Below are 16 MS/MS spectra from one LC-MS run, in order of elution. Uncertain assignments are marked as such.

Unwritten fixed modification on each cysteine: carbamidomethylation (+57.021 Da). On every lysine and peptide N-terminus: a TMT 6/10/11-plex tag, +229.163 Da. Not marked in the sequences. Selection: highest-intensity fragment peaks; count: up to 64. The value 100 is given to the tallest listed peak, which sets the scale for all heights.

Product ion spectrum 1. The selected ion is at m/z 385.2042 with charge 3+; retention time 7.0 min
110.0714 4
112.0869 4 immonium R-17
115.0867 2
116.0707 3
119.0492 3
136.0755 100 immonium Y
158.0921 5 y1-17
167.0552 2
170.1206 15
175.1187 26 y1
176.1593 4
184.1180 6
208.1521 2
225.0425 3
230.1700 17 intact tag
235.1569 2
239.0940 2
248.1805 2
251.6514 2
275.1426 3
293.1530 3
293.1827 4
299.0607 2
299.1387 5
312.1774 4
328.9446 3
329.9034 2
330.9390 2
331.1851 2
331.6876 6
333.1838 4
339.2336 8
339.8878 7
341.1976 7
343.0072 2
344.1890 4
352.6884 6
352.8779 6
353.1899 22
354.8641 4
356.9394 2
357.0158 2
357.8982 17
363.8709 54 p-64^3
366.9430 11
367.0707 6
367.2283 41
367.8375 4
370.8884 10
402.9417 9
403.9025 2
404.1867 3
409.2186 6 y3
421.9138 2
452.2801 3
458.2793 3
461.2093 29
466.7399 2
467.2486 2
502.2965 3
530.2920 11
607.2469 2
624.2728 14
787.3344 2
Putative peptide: M(ox)RPDYAR
How sure: 0.75
Other candidates: something unlisted (prob. 0.25)

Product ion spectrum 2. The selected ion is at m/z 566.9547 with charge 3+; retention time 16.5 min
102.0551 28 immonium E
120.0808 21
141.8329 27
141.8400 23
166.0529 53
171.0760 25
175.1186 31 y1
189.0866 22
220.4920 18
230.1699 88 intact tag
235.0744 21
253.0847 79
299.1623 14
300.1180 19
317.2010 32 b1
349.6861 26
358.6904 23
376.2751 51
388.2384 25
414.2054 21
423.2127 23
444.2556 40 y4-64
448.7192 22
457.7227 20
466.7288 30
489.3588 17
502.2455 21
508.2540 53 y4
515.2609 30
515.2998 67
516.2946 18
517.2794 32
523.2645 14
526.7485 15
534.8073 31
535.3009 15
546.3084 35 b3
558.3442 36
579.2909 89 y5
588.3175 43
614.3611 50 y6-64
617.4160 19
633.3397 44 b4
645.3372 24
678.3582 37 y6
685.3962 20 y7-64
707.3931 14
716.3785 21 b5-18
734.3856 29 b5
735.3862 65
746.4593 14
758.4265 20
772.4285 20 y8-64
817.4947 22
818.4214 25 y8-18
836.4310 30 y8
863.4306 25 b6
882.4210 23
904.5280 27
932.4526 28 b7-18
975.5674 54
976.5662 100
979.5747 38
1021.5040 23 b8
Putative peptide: SQTSTESAVASVM(ox)R
How sure: 0.99
Other candidates: nothing close
Share of listed intensity explained: 36%

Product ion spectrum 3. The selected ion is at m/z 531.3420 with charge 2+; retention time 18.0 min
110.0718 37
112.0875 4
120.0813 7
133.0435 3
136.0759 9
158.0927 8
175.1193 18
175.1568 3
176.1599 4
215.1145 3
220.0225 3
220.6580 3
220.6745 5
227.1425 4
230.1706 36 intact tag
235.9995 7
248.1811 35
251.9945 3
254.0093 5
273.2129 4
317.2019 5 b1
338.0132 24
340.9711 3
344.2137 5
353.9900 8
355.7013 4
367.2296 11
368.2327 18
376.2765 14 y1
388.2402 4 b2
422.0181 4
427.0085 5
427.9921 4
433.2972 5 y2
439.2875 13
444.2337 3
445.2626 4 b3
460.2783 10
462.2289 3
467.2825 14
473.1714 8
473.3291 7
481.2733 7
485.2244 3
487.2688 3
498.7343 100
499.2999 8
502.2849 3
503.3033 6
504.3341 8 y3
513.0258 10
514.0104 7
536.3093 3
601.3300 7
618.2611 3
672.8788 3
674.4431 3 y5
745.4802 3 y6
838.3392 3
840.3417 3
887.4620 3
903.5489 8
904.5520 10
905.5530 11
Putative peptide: SAGIAGK
How sure: 0.90
Other candidates: nothing close
Share of listed intensity explained: 14%

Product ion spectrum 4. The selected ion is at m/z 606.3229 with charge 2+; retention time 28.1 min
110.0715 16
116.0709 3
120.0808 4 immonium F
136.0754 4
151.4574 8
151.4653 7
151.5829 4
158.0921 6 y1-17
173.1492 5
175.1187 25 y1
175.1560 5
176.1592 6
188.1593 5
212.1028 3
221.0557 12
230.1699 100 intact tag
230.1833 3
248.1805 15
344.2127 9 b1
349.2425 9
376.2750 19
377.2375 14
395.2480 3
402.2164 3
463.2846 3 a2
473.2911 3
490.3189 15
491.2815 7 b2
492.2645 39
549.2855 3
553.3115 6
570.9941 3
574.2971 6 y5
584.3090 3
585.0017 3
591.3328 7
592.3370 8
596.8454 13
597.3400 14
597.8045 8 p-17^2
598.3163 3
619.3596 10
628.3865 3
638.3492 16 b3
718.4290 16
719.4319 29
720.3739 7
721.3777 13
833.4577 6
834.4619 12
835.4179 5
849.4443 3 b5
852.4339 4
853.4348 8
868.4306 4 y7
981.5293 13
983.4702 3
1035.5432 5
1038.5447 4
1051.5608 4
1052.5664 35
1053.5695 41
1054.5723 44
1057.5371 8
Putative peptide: NFFPNSTR
How sure: 0.90
Other candidates: nothing close
Share of listed intensity explained: 26%

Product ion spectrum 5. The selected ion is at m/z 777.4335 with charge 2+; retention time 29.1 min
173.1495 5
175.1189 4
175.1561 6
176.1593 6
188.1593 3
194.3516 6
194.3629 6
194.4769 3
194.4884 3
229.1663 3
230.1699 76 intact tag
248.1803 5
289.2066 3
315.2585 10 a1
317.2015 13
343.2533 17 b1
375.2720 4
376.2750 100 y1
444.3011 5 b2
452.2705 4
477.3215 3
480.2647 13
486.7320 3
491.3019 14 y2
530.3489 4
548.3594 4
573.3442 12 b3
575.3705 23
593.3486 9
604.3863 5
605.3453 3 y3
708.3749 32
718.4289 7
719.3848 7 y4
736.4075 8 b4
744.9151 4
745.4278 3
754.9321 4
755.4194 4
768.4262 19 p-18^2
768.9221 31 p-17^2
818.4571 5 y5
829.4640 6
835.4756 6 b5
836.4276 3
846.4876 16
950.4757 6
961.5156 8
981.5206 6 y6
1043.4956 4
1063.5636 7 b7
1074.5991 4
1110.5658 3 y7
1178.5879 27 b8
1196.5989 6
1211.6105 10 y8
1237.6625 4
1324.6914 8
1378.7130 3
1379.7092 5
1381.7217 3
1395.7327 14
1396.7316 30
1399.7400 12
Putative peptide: ITEYVNNDK
How sure: 0.99
Other candidates: nothing close
Share of listed intensity explained: 53%

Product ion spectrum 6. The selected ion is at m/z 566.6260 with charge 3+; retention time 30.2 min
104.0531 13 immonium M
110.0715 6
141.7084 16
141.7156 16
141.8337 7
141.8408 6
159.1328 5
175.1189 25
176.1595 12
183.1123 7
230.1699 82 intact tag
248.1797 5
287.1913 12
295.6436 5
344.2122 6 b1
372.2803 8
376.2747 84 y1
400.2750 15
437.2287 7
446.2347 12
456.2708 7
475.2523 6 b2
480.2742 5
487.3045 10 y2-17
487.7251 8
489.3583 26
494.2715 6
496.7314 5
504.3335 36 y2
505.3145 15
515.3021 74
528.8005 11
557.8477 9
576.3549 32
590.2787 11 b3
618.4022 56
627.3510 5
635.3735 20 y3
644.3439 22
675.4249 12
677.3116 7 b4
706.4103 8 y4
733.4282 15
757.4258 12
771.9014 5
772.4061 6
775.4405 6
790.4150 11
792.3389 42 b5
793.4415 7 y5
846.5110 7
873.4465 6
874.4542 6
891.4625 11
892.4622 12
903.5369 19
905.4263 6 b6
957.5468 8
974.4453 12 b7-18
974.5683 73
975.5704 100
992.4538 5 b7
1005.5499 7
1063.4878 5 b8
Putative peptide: NMDSDLSAMQK
How sure: 0.99
Other candidates: nothing close
Share of listed intensity explained: 32%

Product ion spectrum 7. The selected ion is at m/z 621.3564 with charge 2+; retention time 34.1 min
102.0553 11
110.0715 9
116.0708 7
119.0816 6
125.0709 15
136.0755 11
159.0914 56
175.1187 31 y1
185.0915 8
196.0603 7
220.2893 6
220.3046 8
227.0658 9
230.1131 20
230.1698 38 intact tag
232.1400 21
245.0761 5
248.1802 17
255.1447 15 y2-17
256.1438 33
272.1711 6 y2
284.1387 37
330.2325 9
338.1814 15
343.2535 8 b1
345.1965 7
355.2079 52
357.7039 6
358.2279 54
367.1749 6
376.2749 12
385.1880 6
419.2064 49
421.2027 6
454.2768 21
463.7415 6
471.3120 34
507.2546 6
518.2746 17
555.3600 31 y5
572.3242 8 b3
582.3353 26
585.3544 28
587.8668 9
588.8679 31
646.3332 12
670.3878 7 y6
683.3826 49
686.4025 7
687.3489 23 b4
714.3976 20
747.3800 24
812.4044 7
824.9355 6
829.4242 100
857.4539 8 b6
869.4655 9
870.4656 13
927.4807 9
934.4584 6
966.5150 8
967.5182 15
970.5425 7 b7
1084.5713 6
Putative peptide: LNDDIGIPR
How sure: 0.90
Other candidates: nothing close
Share of listed intensity explained: 16%
Likely also present: QLNEDPWTQVPM(ox)R/3 at m/z 620.32, with y3 (419.2064), b2 (471.3120), y4 (518.2746), b3 (585.3544), y5 (646.3332), b4 (714.3976), y6 (747.3800), b5 (829.4242)

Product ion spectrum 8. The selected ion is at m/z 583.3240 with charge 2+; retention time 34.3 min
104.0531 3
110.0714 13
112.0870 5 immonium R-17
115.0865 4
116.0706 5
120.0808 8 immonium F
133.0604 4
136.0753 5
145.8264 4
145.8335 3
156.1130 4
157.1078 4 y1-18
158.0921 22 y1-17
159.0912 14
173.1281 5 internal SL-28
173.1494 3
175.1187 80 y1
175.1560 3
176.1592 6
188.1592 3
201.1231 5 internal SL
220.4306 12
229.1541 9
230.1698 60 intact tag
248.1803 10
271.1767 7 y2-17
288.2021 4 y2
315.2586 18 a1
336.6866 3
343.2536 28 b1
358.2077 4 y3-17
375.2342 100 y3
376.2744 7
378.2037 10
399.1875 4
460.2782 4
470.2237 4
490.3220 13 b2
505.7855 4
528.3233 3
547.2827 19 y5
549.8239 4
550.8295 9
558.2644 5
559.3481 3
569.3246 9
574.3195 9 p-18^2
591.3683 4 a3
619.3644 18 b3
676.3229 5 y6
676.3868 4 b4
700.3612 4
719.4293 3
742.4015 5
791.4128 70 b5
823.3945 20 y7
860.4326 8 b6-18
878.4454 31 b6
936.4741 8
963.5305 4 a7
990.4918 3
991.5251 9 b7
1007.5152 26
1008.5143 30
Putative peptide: LFEGDSLR
How sure: 0.99
Other candidates: nothing close
Share of listed intensity explained: 69%

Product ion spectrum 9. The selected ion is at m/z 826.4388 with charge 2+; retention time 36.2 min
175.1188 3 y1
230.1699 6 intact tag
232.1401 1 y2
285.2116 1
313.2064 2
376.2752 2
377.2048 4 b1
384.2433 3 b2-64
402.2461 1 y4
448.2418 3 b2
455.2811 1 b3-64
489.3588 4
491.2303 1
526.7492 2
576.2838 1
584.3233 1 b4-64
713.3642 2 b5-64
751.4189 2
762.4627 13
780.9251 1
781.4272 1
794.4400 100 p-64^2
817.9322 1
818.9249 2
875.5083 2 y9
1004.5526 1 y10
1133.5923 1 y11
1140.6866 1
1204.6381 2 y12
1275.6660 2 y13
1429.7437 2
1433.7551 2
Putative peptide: M(ox)AAEEGFAVVAVGR
How sure: 0.90
Other candidates: nothing close
Share of listed intensity explained: 78%

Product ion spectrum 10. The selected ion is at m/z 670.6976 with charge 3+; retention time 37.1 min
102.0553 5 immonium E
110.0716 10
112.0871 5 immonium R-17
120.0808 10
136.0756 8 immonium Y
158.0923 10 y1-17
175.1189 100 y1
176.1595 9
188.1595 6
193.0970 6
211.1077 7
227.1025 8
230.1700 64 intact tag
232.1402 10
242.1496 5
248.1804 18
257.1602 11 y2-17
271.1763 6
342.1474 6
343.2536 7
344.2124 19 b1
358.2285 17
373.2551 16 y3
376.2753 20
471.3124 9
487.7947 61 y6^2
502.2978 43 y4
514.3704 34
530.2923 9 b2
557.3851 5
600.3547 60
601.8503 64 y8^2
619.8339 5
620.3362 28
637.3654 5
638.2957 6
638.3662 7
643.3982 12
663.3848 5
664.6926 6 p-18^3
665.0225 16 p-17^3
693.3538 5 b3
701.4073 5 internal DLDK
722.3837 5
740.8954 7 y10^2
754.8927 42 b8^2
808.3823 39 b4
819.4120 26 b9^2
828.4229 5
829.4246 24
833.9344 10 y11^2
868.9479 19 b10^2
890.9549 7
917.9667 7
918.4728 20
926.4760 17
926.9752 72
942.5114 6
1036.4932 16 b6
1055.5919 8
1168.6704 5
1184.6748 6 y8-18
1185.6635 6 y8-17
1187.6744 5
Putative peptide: NWYDLDKDEVVR
How sure: 0.99
Other candidates: nothing close
Share of listed intensity explained: 55%

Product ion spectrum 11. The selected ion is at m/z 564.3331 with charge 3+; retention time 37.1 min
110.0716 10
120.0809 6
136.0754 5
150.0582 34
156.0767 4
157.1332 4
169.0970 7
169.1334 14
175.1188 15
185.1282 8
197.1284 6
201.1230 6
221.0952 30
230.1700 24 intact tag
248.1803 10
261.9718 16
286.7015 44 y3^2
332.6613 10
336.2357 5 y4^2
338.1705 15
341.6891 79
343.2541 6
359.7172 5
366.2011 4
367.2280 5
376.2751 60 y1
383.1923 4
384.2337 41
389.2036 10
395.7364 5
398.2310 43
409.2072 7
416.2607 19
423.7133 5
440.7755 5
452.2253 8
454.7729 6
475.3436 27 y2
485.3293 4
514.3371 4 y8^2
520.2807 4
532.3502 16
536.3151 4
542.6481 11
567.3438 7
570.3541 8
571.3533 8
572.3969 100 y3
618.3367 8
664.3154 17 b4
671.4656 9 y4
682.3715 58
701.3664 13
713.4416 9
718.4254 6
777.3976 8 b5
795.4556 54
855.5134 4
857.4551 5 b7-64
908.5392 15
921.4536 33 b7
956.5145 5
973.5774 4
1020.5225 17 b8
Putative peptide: SM(ox)AELSGVVPVK
How sure: 0.99
Other candidates: nothing close
Share of listed intensity explained: 34%

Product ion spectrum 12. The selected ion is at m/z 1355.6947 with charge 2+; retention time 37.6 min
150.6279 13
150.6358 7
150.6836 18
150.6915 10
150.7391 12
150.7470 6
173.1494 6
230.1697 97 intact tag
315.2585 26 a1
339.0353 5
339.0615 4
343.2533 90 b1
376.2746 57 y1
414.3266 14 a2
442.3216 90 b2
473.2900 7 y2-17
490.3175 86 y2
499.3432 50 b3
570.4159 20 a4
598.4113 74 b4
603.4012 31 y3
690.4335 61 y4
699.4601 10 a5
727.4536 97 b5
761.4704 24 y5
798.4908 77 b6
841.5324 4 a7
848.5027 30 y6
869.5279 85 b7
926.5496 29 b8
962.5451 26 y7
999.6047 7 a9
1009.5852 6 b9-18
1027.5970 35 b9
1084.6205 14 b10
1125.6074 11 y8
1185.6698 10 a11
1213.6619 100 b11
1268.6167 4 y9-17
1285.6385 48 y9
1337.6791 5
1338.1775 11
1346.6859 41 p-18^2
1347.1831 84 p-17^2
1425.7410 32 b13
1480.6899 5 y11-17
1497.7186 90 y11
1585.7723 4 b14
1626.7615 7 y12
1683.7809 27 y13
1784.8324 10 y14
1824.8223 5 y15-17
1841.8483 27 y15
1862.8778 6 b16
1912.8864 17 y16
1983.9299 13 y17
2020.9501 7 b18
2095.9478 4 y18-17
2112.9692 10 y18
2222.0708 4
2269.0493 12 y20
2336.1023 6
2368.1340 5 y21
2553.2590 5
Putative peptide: LVGVEAAGTGEPDCYNSASINK
How sure: 0.99
Other candidates: nothing close
Share of listed intensity explained: 94%

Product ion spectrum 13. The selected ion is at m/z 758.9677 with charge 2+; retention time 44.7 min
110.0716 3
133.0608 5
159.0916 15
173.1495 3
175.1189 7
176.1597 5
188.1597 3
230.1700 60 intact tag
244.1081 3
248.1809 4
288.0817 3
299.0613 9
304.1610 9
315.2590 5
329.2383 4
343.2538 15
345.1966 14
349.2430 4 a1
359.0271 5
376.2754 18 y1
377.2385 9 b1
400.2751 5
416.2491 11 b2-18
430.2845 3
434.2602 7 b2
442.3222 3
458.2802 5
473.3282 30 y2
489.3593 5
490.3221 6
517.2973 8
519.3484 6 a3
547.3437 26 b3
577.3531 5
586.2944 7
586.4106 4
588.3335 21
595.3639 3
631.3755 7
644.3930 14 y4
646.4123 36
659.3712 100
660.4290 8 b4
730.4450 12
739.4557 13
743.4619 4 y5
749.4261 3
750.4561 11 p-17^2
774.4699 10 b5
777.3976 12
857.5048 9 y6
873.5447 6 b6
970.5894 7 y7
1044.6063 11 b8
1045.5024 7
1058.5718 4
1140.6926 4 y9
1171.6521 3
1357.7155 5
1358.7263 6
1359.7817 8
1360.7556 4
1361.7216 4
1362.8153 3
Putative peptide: FGIINVGNPK
How sure: 0.99
Other candidates: nothing close
Share of listed intensity explained: 38%
Likely also present: DLGFDSYLK/2 at m/z 758.43, with b2 (458.2802), y2 (489.3593), y4 (739.4557), b5 (777.3976), y7 (1058.5718), y8 (1171.6521)

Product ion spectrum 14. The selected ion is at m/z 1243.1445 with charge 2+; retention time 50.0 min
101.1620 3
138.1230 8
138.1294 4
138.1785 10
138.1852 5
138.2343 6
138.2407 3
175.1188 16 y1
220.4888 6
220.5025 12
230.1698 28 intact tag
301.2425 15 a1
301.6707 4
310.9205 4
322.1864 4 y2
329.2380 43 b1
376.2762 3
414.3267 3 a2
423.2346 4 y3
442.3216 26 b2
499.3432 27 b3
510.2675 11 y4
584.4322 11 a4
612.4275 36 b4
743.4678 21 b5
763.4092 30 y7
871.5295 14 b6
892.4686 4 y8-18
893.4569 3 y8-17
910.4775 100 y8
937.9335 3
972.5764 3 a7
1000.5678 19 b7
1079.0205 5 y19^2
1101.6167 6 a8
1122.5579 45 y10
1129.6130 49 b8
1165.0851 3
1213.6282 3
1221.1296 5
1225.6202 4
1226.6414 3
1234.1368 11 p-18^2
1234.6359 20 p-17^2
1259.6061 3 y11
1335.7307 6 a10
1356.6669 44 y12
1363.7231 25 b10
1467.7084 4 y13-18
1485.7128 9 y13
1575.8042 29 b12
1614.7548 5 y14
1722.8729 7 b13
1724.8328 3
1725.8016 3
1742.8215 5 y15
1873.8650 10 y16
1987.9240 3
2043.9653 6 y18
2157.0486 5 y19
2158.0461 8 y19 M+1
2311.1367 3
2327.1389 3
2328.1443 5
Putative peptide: VLGIMQEEPHPDFPGVSTFR
How sure: 0.99
Other candidates: nothing close
Share of listed intensity explained: 87%

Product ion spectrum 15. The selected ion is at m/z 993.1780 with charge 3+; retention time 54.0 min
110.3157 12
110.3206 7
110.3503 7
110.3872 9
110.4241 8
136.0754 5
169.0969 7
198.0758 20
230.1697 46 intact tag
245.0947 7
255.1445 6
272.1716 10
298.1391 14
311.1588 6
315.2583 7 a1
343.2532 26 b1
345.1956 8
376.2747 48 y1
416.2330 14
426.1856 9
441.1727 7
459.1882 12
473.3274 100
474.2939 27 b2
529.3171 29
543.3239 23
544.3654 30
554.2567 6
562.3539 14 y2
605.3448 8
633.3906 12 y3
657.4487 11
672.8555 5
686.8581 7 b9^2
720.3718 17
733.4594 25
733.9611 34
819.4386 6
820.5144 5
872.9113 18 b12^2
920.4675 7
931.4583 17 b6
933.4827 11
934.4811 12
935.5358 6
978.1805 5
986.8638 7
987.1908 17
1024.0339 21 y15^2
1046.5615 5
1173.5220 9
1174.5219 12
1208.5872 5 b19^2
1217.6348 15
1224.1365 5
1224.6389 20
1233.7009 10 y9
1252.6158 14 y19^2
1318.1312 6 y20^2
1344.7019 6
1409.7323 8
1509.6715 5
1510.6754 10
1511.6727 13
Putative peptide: LMPNMDVWRPCDTVETAVAWK
How sure: 0.90
Other candidates: nothing close
Share of listed intensity explained: 30%

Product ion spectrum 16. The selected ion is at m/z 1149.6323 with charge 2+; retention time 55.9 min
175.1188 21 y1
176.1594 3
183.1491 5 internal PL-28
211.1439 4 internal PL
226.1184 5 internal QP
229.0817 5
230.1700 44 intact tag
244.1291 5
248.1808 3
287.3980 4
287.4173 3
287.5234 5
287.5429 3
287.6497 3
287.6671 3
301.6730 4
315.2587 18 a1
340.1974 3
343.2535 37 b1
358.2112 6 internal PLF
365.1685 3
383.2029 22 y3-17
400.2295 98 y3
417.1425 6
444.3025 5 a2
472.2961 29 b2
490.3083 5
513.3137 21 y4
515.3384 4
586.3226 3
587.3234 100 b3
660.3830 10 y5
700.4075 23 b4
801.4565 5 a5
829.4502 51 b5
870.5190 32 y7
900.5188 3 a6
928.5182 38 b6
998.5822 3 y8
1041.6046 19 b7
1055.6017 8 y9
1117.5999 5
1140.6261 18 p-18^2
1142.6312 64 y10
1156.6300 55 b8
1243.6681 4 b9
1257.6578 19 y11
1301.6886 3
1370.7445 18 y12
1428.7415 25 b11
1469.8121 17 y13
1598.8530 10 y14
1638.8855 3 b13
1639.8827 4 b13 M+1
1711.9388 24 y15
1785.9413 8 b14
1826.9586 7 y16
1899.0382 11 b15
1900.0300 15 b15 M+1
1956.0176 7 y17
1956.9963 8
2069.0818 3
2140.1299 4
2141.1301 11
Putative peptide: IEDLEVLDSGQPLFIPQR
How sure: 0.99
Other candidates: nothing close
Share of listed intensity explained: 90%

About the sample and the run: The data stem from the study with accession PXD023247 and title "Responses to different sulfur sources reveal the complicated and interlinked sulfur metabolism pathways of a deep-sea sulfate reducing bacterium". In terms of species, the sample is from Oceanidesulfovibrio marinus. Experimental condition: run type: fraction series; strain: CS1; material: cells. The enzyme used for digestion was trypsin. Which instrument and fragmentation? Q Exactive Plus and HCD.